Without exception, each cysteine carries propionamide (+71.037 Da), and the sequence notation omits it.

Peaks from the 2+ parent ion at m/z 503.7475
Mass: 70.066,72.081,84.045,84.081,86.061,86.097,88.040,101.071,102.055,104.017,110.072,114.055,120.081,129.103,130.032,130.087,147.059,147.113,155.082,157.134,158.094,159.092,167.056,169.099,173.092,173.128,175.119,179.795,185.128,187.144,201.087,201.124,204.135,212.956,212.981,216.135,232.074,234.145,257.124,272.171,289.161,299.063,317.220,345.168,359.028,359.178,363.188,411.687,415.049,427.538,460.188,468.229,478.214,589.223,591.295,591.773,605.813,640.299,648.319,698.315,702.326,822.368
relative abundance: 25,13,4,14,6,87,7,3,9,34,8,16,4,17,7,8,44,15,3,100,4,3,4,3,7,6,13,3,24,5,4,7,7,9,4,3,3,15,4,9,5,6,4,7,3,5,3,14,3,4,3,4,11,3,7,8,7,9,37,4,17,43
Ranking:
1) ALCGLDESK [99%]
Elemental formula: C41H71N11O16S; Theoretical neutral mass: 1005.4801 Da; Precursor mass error: +0.3 ppm; Matched intensity: 56%; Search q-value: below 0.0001
Peak labels:
84.045 → immonium E-H2O
84.081 → immonium K-NH3
86.097 → immonium L/I
88.040 → immonium D
102.055 → immonium E
129.103 → y1-H2O
130.087 → y1-NH3
147.113 → y1
157.134 → a2
185.128 → b2
216.135 → y2-H2O
232.074 → internal CG
234.145 → y2
359.178 → b3
363.188 → y3
411.687 → y7 2+
460.188 → internal CGLD
468.229 → y8 2+
478.214 → y4
591.295 → y5
648.319 → y6
822.368 → y7

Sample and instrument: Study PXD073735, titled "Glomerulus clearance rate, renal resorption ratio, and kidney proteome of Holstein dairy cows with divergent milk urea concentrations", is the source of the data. The sample was sourced from Bos taurus. Sample conditions: strain: German Holstein; material: kidney cortex and medulla; medium: total mixed ration, 15% crude protein. The proteins were cleaved with trypsin. The measurements were made on Q Exactive HF.